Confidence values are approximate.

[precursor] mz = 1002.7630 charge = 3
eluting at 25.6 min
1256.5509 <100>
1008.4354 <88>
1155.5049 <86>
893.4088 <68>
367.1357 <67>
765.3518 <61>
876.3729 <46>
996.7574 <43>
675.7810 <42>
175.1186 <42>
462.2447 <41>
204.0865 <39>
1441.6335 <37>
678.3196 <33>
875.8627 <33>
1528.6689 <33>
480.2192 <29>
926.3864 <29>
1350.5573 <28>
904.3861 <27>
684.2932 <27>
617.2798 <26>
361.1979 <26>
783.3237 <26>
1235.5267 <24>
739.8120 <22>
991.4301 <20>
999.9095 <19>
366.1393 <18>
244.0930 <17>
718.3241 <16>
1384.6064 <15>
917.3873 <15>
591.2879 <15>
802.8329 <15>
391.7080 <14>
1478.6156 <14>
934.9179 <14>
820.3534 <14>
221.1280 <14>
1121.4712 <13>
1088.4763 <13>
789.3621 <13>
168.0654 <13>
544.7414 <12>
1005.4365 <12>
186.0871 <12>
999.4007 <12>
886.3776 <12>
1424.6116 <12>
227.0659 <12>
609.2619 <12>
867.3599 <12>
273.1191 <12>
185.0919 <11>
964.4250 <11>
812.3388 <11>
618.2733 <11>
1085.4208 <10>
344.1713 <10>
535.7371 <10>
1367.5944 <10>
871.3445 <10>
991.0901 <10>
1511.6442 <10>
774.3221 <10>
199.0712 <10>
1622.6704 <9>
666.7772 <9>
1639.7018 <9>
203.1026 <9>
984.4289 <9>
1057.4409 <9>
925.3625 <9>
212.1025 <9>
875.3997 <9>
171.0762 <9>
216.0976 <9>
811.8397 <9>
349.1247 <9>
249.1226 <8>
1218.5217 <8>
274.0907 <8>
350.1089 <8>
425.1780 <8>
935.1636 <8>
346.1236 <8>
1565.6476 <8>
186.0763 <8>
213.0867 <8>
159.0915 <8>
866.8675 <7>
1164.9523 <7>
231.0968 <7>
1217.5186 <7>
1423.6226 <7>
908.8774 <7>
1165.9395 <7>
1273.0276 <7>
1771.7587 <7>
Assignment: DNHIHTADTTEDQSGQTFDQSSETWR (99%)
Modifications: none
Calculated monoisotopic mass: 3005.2660 Da
Precursor mass error: +0.4 ppm
Termini: one end was not made by the enzyme
Stretches of unproven order: N2-H3, T10-E11
Peak assignments:
immonium W 159.0915
y1 175.1186
internal TT-18 185.0919
internal GQ 186.0871
internal TT 203.1026
internal TE-18 213.0867
internal QS 216.0976
internal TF-28 221.1280
internal TE 231.0968
internal DQ 244.0930
internal TF 249.1226
internal QSG 273.1191
y2-17 344.1713
internal TED 346.1236
b3-18 349.1247
b3-17 350.1089
y2 361.1979
b3 367.1357
internal HTAD 425.1780
y3 462.2447
b4 480.2192
b10-18^2 544.7414
y4 591.2879
b11-18^2 609.2619
b5 617.2798
b11^2 618.2733
b12-18^2 666.7772
b12^2 675.7810
y5 678.3196
y11-17^2 684.2932
b6 718.3241
b13^2 739.8120
y6 765.3518
b14-18^2 774.3221
b14^2 783.3237
b7 789.3621
b15-18^2 802.8329
b15^2 811.8397
b15^2+i 812.3388
y14-17^2 820.3534
b16-18^2 866.8675
b16-17^2 867.3599
y7-18 875.3997
b16^2 875.8627
y7-17 876.3729
y15^2 886.3776
y7 893.4088
b8 904.3861
b17-18^2 917.3873
b17^2 926.3864
y25^3 964.4250
prec-18^3 996.7574
b18^2 999.9095
b9 1005.4365
y8 1008.4354
b19^2 1057.4409
b10-18 1088.4763
b20^2 1121.4712
y9 1155.5049
b11-18 1217.5186
b11-18+i 1218.5217
b11 1235.5267
y10 1256.5509
b23^2 1273.0276
b12 1350.5573
y11-17 1367.5944
y11 1384.6064
y12-18 1423.6226
y12-17 1424.6116
y12 1441.6335
b13 1478.6156
y13-17 1511.6442
y13 1528.6689
b14 1565.6476
b15 1622.6704
y14-17 1639.7018
y15 1771.7587

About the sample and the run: The sample was digested using trypsin. Fragmentation: HCD.